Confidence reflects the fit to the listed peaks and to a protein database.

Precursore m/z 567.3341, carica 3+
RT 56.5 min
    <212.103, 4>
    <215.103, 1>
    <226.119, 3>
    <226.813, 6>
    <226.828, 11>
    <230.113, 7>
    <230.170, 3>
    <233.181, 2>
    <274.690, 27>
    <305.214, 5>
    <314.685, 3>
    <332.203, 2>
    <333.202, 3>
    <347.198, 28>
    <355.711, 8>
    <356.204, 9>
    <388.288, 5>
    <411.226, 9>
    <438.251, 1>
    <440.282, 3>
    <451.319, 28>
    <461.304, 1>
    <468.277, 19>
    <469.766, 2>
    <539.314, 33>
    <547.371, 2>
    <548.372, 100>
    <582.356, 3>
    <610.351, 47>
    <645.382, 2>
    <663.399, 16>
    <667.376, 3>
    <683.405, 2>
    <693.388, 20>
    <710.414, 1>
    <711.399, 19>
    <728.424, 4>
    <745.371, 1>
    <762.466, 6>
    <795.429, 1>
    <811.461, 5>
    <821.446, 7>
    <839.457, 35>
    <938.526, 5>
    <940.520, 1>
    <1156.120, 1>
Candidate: (tmtpro)-YAATQVVDPK(tmtpro)
Assignment confidence: 0.99
Modifications: a TMTpro tag on the N-terminus and a TMTpro tag on K10 | Molecular formula: C65[13C]14H128N14[15N]4O22 | Precursor mass error: +0.2 ppm | Share of listed intensity explained: 80% | Bond coverage: 9 of 9 | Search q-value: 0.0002 | Protein match: Sensory/regulatory protein RpfC (Bd3430, Q6MHV5) | Location: 607-616 | Organism: Bdellovibrio bacteriovorus
Assigned peaks:
    <212.103, 4> (int TQ-H2O)
    <215.103, 1> (int VD)
    <226.119, 3> (unknown)
    <226.813, 6> (unknown)
    <226.828, 11> (unknown)
    <230.113, 7> (int TQ)
    <230.170, 3> (unknown)
    <233.181, 2> (unknown)
    <274.690, 27> (y_2++)
    <305.214, 5> (intact tag)
    <314.685, 3> (unknown)
    <332.203, 2> (y_3++)
    <333.202, 3> (unknown)
    <347.198, 28> (unknown)
    <355.711, 8> (unknown)
    <356.204, 9> (unknown)
    <388.288, 5> (unknown)
    <411.226, 9> (int VVDP)
    <438.251, 1> (unknown)
    <440.282, 3> (a_1)
    <451.319, 28> (y_1)
    <461.304, 1> (unknown)
    <468.277, 19> (b_1)
    <469.766, 2> (unknown)
    <539.314, 33> (b_2)
    <547.371, 2> (unknown)
    <548.372, 100> (y_2)
    <582.356, 3> (a_3)
    <610.351, 47> (b_3)
    <645.382, 2> (y_3-H2O)
    <663.399, 16> (y_3)
    <667.376, 3> (unknown)
    <683.405, 2> (a_4)
    <693.388, 20> (b_4-H2O)
    <710.414, 1> (unknown)
    <711.399, 19> (b_4)
    <728.424, 4> (unknown)
    <745.371, 1> (unknown)
    <762.466, 6> (y_4)
    <795.429, 1> (unknown)
    <811.461, 5> (a_5)
    <821.446, 7> (b_5-H2O)
    <839.457, 35> (b_5)
    <938.526, 5> (b_6)
    <940.520, 1> (unknown)
    <1156.120, 1> (unknown)

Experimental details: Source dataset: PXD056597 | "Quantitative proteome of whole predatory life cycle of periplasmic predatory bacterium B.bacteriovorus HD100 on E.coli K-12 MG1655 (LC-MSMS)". The sample material stems from Bdellovibrio bacteriovorus HD100. The enzyme used for digestion was trypsin. Mass spectrometer used: Orbitrap Fusion Lumos.